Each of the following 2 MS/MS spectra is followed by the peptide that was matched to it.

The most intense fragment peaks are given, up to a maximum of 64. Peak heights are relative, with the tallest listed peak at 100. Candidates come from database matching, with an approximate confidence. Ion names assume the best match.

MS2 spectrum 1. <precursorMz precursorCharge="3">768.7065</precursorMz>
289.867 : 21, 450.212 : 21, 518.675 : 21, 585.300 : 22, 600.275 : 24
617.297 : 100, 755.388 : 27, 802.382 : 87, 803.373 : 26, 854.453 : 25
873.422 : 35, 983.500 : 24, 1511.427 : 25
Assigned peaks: 617.30 y(5) | 802.38 y(7) | 873.42 y(8) | 755.39 b(6) | 854.45 b(7) | 983.50 b(8) | 585.30 b(10)²⁺ | 600.28 y(5)-NH3
Best match: KFYQTSVESVDFANAPEESR (90%)
Elemental formula: C101H150N26O36
Bonds covered: 7 of 19
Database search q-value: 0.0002
Observed mass: 2303.098 Da

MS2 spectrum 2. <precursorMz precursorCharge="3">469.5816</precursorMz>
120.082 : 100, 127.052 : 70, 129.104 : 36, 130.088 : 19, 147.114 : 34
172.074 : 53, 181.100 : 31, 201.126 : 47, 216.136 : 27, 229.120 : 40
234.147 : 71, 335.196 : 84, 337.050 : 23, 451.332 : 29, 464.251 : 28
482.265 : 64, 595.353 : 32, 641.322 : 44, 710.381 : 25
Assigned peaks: 147.11 y(1) | 234.15 y(2) | 335.20 y(3) | 482.27 y(4) | 595.35 y(5) | 710.38 y(6) | 172.07 b(2) | 129.10 y(1)-H2O | 130.09 y(1)-NH3 | 216.14 y(2)-H2O | 464.25 y(4)-H2O | 201.13 internal TV | 229.12 internal VE | 641.32 internal PTVEVD | 120.08 imm(F)
Best match: GNPTVEVDLFTSK (99%)
Elemental formula: C62H99N15O22
Bonds covered: 7 of 12
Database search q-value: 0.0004
Observed mass: 1405.723 Da

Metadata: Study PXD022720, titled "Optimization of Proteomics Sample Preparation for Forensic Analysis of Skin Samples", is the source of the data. Sample: Homo sapiens. Pooled skin (3 mg) lysed in RapiGest or ProteaseMAX in ammonium bicarbonate by sonication and heating; DTT reduction, iodoacetamide alkylation, trypsin digestion 3 or 16 h at 37 or 50 °C; analysed on a Q Exactive. Recorded for this sample: material: epidermal skin (pooled from donors); extract: ProteaseMAX surfactant; time: 16 h trypsin digestion; digestion temperature: 37 °C. Protein digestion was performed with trypsin. The instrument in this experiment was Q Exactive.